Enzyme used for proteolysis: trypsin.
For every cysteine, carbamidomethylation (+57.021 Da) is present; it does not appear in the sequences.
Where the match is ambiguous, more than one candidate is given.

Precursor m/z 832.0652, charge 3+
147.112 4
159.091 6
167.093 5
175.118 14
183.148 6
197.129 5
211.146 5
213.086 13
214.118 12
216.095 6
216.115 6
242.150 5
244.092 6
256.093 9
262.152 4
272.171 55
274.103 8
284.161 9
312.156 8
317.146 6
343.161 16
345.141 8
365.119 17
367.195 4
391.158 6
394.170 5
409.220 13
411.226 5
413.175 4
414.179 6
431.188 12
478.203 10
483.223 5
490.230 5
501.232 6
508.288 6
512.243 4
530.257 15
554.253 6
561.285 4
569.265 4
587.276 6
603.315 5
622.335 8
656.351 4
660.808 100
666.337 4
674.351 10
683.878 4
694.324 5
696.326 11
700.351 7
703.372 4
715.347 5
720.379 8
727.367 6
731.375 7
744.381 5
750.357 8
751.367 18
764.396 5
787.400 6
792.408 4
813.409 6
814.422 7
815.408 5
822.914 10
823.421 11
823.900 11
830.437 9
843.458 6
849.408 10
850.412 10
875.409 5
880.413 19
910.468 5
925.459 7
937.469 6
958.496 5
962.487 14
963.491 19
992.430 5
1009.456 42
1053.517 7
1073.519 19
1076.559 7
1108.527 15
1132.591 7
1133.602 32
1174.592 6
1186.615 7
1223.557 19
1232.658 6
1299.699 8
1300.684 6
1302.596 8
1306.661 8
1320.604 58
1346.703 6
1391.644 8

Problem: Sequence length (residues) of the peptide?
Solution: The peptide has 23 residues.

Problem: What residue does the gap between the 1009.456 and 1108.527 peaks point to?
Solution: The difference is 99.071, which corresponds to valine (V), residue mass 99.068.

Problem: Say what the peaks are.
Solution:
175.118  y(1)+
213.086  internal PD
214.118  b(2)+
242.150  internal IAG
244.092  internal NE
256.093  internal GTD-H2O
262.152  y(2)+
274.103  internal GTD
312.156  internal PDV
343.161  b(3)+
345.141  internal GTDA
391.158  internal NEF
409.220  y(3)+
490.230  b(4)+
508.288  y(4)+
603.315  b(5)+
622.335  y(5)+
660.808  y(11)++
674.351  b(6)+
696.326  y(12)++
703.372  a(7)+
731.375  b(7)+
751.367  y(6)+
813.409  b(8)-NH3+
830.437  b(8)+
880.413  y(7)+
992.430  y(8)-NH3+
1009.456  y(8)+
1108.527  y(9)+
1223.557  y(10)+
1302.596  y(11)-H2O+
1320.604  y(11)+
1391.644  y(12)+

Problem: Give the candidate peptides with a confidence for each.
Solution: VNEFIAGVGTDAPDVEEENVFSR, confident, 99%